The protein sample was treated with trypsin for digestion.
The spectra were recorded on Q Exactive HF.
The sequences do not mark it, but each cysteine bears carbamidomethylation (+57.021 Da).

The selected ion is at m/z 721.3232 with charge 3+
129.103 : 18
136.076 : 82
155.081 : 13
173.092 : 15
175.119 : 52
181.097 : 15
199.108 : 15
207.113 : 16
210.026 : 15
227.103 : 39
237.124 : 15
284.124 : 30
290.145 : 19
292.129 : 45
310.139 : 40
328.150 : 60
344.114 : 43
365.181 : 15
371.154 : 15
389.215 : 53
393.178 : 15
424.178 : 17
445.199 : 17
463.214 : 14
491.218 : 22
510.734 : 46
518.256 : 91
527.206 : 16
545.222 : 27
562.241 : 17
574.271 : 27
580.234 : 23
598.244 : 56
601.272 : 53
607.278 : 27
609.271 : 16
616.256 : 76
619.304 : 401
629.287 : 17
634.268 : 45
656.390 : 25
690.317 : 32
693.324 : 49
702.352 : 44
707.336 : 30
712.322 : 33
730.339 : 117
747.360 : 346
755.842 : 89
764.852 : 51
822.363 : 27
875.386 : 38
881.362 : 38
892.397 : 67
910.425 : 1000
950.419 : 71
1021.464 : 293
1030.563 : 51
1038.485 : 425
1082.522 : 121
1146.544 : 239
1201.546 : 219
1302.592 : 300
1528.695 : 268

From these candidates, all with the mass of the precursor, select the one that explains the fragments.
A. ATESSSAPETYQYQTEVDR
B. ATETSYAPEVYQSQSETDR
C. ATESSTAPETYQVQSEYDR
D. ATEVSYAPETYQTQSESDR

Choice A, ATESSSAPETYQYQTEVDR.

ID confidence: firm
Fragment assignments: 136.076 is Imm-Y; 155.081 is b2-H2O+; 173.092 is b2+; 175.119 is y1+; 199.108 is PE-CO internal; 227.103 is PE internal; 284.124 is b3-H2O+; 290.145 is y2+; 292.129 is YQ internal; 310.139 is PET-H2O internal; 328.150 is PET internal; 365.181 is y6-H2O++; 371.154 is b4-H2O+; 389.215 is y3+; 393.178 is TYQ internal; 518.256 is y4+; 545.222 is b6-H2O+; 601.272 is y9++; 616.256 is b7-H2O+; 619.304 is y5+; 634.268 is b7+; 730.339 is y6-NH3+; 747.360 is y6+; 755.842 is y12-H2O++; 764.852 is y12++; 910.425 is y7+; 1021.464 is y8-NH3+; 1038.485 is y8+; 1201.546 is y9+; 1302.592 is y10+; 1528.695 is y12+